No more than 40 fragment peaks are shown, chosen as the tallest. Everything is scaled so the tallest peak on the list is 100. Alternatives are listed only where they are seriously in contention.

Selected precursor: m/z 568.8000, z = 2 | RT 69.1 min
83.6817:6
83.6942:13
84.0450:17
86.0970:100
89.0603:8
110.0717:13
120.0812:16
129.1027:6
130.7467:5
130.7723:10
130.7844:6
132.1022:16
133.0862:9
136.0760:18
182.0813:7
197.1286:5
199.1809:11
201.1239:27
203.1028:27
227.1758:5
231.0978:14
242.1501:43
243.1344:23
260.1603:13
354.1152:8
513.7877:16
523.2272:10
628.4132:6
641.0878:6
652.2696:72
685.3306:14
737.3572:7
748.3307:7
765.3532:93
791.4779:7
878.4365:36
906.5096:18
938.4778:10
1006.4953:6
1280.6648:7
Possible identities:
1. TEDYLRQVL (more likely than not)
2. TEDYLRVQL (less likely)
The peaks leave doubt about the order of one residue pair.
Measured neutral mass: 1135.585 Da
Fragment matches for the leading candidate:
86.0970,imm L/I
203.1028,a2
136.0760,imm Y
906.5096,y7
84.0450,imm E-18
132.1022,y1
231.0978,b2
791.4779,y6
628.4132,y5
Further peaks fit a co-eluting peptide: HEQQELLQL (2+), giving y2 260.1603, b4 523.2272, b5 652.2696, b6 765.3532, b7 878.4365, b8 1006.4953

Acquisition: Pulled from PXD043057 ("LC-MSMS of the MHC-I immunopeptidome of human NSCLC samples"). Origin (species): Homo sapiens. Protease: none. Analysis was carried out on orbitrap.